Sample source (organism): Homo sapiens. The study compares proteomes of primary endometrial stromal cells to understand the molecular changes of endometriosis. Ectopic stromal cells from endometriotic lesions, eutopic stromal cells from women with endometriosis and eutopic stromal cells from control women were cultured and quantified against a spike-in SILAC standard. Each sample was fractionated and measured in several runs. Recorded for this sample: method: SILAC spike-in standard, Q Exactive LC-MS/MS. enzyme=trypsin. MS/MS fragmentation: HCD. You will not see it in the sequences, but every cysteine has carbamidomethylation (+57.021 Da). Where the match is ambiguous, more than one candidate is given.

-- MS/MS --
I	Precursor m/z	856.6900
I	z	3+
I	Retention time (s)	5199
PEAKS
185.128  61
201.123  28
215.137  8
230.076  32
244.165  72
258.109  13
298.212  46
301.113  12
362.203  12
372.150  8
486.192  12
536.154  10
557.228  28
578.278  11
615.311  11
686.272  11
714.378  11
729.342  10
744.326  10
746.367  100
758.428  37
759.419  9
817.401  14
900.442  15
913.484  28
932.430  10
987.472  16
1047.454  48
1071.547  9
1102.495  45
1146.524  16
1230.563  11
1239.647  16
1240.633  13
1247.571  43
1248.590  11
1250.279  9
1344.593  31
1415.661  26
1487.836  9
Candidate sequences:
* NDAGQAECSCQVTVDDAPASENTK selected as M+1 (80%)
* NDAGQAECSCQ[+0.9840]VTVDDAPASENTK (5%)
A deamidated peptide is hard to tell from a heavier isotope of the unmodified one.
Precursor neutral mass: 2567.048 Da (M+1 peak)
Peak identities, taking the likeliest candidate:
ion	m/z
y7	746.367
y10	1047.454
y12	1247.571
b2	230.076
b6	557.228
internal-VT	201.123
y11	1146.524
y8	817.401
b3	301.113
y3	362.203
b5	486.192
y5	578.278
b7	686.272
internal-CSCQ	536.154
y7-NH3	729.342
y9	932.430
internal-DAGQ	372.150